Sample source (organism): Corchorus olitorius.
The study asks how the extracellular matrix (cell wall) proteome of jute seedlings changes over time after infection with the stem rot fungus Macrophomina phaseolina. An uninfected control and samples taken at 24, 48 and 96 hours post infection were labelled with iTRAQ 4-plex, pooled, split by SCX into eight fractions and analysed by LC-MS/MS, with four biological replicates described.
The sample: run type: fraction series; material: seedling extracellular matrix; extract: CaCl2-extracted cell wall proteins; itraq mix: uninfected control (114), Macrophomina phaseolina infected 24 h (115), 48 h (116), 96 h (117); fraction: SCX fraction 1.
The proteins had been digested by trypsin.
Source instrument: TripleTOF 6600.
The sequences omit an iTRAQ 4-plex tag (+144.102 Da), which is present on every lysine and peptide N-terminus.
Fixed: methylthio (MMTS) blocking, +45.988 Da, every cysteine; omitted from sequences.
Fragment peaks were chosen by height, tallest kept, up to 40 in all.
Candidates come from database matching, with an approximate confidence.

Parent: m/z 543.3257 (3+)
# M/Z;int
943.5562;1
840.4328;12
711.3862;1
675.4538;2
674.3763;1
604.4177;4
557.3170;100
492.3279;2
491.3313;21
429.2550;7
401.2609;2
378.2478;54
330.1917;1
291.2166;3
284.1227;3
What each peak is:
291.2166  y1
378.2478  y2
491.3313  y3
604.4177  y4
675.4538  y5
330.1917  b2
429.2550  b3
557.3170  b4
711.3862  b6
840.4328  b7
401.2609  a3
284.1227  int. PGE
Ranking:
#1 QGVQPGELAIISK, 0.99
Mods: only the fixed ones
Calculated mass: 1626.9548 Da
Share of listed intensity explained: 98%
Protein: monodehydroascorbate reductase (NADH) (COLO4_29787, A0A1R3HD85)
Position in protein: 27-39
Measured neutral mass: 1626.955 Da
Order taken from the database: Q1-G2, P5-G6